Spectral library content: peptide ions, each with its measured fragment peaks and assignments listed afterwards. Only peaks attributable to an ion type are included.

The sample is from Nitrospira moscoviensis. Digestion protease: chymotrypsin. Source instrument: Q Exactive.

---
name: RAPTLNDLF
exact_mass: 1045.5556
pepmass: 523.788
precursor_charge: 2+
mz: [86.097, 87.056, 88.040, 120.081, 166.087, 200.152, 201.124, 202.083, 211.120, 228.148, 229.120, 230.077, 261.164, 279.171, 343.162, 384.704, 398.253, 408.236, 426.247, 511.336, 539.331, 541.263, 625.380, 653.374, 751.375, 768.401, 881.483]
height: [100.0, 6.1, 4.0, 36.0, 34.9, 1.4, 4.4, 1.9, 1.7, 4.4, 1.3, 8.7, 2.6, 3.2, 2.9, 3.5, 1.2, 4.7, 16.1, 3.8, 12.6, 1.1, 1.2, 5.8, 5.7, 64.9, 3.3]
assignment: ["immonium L/I", "immonium N", "immonium D", "immonium F", "y1", "a2", "internal DL-CO", "internal ND-CO", "b2-NH3", "b2", "internal DL", "internal ND", "b5-H2O^2+", "y2", "internal LND", "b7^2+", "a4", "b4-H2O", "b4", "a5", "b5", "internal PTLND", "a6", "b6", "b7-NH3", "b7", "b8"]
Chance of being right: 99%

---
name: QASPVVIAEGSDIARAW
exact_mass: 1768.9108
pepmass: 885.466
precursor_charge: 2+
mz: [159.076, 159.092, 169.134, 172.108, 182.095, 183.077, 185.092, 185.128, 197.129, 200.104, 229.119, 266.150, 269.125, 270.109, 284.161, 287.135, 296.197, 367.163, 383.230, 409.283, 465.248, 466.231, 503.279, 564.318, 565.306, 616.358, 818.414, 875.439, 1004.481, 1075.519, 1188.605, 1287.677, 1386.755, 1483.797, 1570.817]
height: [13.1, 20.8, 47.6, 18.5, 18.9, 29.4, 18.9, 14.4, 49.7, 48.8, 8.9, 10.7, 32.1, 18.6, 17.6, 30.1, 38.8, 9.6, 13.5, 9.3, 15.1, 37.2, 12.2, 13.6, 17.2, 42.3, 14.8, 54.1, 30.2, 100.0, 80.4, 40.1, 9.9, 50.0, 16.4]
assignment: ["internal AS", "immonium W", "internal PV-CO", "a2", "b2-H2O", "b2-NH3", "internal SP", "internal IA", "internal PV", "b2", "internal DI", "internal SPV-H2O", "b3-H2O", "b3-NH3", "internal SPV", "b3", "internal PVV", "b4-NH3", "internal SPVV", "internal PVVI", "b5-H2O", "b5-NH3", "y4", "b6-H2O", "b6-NH3", "y5", "y7", "y8", "y9", "y10", "y11", "y12", "y13", "y14", "y15"]
Chance of being right: 99%